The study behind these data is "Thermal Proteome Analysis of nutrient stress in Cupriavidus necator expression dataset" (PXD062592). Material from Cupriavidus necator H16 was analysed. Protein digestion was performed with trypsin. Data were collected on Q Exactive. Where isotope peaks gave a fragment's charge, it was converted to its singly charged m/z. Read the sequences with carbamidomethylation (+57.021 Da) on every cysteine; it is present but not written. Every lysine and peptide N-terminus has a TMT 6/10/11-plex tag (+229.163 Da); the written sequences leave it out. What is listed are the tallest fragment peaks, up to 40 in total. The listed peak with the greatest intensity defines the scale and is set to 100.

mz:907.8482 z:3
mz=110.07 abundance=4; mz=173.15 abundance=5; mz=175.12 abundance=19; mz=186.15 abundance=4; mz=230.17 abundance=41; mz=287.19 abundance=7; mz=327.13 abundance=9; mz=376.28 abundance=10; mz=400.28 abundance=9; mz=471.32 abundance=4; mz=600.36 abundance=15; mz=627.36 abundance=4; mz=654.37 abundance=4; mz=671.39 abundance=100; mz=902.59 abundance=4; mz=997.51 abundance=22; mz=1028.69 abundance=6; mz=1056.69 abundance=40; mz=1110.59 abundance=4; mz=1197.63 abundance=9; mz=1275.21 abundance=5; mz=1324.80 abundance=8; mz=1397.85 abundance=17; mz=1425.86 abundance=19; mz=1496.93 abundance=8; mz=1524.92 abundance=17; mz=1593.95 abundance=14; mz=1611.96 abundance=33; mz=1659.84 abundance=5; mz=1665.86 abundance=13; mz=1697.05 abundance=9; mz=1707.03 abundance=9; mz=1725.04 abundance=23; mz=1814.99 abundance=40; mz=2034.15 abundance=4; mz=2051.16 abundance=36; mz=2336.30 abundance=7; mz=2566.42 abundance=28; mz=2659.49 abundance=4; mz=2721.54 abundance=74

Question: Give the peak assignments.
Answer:
175.12: y1 +R
671.39: y6
997.51: y9 +PND
1110.59: y10 +L
1197.63: y11 +S
1665.86: y16
287.19: b1 +G
400.28: b2 +L
471.32: b3 +A
600.36: b4 +E
1056.69: b6 +VK
1324.80: b9 +PGN
1425.86: b10 +T
1524.92: b11 +V
1611.96: b12 +S
1725.04: b13 +L
2051.16: b16 +PND
654.37: y6-NH3
1593.95: b12-H2O
1707.03: b13-H2O
2034.15: b16-NH3
1028.69: a6
1397.85: a10
1496.93: a11
1697.05: a13
2721.54: precursor
327.13: int(PND)
230.17: whole tag

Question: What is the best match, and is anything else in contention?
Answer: GLAEVKPGNTVSLPNDPTNLAR
Confidence in the match: near certain
Also possible: none close

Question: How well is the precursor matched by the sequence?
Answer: The theoretical value, m/z 907.8482, yields a relative error of 0.0 ppm.

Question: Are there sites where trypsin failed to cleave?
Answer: No.